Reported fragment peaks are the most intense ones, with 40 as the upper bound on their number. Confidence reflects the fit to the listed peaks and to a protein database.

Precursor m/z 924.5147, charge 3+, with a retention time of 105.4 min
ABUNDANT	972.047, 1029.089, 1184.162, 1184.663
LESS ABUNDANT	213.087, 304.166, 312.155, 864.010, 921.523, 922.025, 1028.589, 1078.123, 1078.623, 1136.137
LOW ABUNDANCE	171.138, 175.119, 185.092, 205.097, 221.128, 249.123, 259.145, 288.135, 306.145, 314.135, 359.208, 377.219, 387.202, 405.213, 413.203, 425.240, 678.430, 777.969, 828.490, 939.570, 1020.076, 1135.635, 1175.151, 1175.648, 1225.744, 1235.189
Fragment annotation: y1 +R 175.119, y14++ 777.969, y15++ +T 828.490, y16++ +A 864.010, y17++ +D 921.523, y18++ +T 972.047, y19++ +L 1028.589, y20++ +V 1078.123, y21++ +D 1135.635, y22++ +P 1184.162, b3 +VGF 304.166, b4 +T 405.213, y8-NH3 939.570, y19-NH3++ 1020.076, y22-H2O++ 1175.151, y22-NH3++ 1175.648, b4-H2O 387.202, a4 377.219, int(PD-CO) 185.092, int(GF) 205.097, int(PD) 213.087, int(FT-CO) 221.128, int(FT) 249.123, int(GFT-H2O) 288.135, int(GFT) 306.145, int(PDV) 312.155, int(TPD) 314.135, int(TPDV) 413.203, int(PDVL) 425.240, y17++ M+1 922.025, y19++ M+1 1029.089, y20++ M+1 1078.623, y21++ M+1 1136.137, y22++ M+1 1184.663
Top hit: VGFTPDVLTDATAELTLALLLATNRR, 90%
Calculated mass: 2770.5229 Da | Precursor error: -0.2 ppm | Precursor neutral mass: 2770.522 Da

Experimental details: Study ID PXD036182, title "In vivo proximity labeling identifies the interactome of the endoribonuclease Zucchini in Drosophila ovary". Source organism: Drosophila melanogaster. Sample details: material: ovary; genotype: transgenic Zucchini-TurboID; treatment: bait: Zucchini-TurboID; extract: streptavidin-enriched biotinylated peptides. The peptides come from proteins digested with trypsin. Acquired on Orbitrap Eclipse with HCD.